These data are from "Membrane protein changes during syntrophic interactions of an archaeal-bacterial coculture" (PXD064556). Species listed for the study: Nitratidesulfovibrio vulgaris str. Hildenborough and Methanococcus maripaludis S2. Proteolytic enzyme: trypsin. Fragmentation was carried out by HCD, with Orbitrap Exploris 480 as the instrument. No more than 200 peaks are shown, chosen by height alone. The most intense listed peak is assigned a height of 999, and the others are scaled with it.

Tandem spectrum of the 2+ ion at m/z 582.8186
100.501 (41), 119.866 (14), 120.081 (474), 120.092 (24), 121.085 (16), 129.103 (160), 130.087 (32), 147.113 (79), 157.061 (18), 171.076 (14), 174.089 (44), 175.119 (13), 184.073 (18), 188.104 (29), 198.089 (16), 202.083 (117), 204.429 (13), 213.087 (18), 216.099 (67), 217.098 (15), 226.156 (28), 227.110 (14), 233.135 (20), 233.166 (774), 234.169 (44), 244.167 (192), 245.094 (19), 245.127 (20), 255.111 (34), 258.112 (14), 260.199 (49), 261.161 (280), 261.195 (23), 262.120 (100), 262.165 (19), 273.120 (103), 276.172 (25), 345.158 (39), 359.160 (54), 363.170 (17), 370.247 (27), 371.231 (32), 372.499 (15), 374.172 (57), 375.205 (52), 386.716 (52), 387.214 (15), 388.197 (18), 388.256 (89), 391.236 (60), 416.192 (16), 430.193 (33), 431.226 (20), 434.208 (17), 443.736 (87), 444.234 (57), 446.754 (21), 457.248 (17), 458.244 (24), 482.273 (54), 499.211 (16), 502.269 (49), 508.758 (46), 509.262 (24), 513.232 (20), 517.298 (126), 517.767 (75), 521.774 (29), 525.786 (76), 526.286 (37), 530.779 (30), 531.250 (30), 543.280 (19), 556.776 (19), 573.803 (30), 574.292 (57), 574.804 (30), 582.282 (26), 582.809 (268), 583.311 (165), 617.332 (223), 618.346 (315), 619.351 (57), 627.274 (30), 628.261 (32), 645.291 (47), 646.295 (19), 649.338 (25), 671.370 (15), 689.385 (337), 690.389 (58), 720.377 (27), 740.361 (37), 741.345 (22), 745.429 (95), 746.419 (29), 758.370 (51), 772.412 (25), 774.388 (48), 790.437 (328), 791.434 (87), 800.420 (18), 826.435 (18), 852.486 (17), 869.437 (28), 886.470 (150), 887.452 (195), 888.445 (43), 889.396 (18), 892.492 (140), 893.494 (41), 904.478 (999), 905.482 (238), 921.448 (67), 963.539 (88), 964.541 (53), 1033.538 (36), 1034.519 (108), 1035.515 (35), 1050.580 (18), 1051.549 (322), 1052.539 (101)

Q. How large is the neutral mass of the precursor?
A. The m/z less the proton mass (1.00728), all multiplied by 2, is 1163.623 Da.

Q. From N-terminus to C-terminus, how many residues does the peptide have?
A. The peptide is 10 residues long.

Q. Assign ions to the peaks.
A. 147.113: y_1; 260.199: y_2; 388.256: y_3; 517.298: y_4; 618.346: y_5; 689.385: y_6; 790.437: y_7; 904.478: y_8; 1051.549: y_9; 261.161: b_2; 375.205: b_3; 129.103: y_1-H2O; 130.087: y_1-NH3; 370.247: y_3-H2O; 371.231: y_3-NH3; 671.370: y_6-H2O; 772.412: y_7-H2O; 386.716: y_7-H2O²⁺; 886.470: y_8-H2O; 887.452: y_8-NH3; 443.736: y_8-H2O²⁺; 1033.538: y_9-H2O; 1034.519: y_9-NH3; 517.767: y_9-NH3²⁺; 458.244: b_4-H2O; 233.166: a_2; 188.104: internal-NT-CO; 198.089: internal-NT-H2O; 216.099: internal-NT; 258.112: internal-EQ; 262.120: internal-FN; 345.158: internal-FNT-H2O; 359.160: internal-TEQ; 363.170: internal-FNT; 430.193: internal-ATEQ; 434.208: internal-FNTA; 120.081: imm. F; 121.085: imm. F 13C; 234.169: a_2 13C; 262.165: b_2 13C; 387.214: y_7-H2O²⁺ 13C; 444.234: y_8-H2O²⁺ 13C; 619.351: y_5 13C; 690.389: y_6 13C; 791.434: y_7 13C; 905.482: y_8 13C; 1035.515: y_9-NH3 13C

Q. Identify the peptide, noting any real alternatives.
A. IFNTATEQIK
Confidence in the match: high, 99%
Other candidates: none
Probable second peptide in the scan: NSAFKPEFPK [z=2] - 202.083: b_2; 244.167: y_2; 273.120: b_3; 391.236: y_3; 617.332: y_5; 745.429: y_6; 892.492: y_7; 921.448: b_8; 963.539: y_8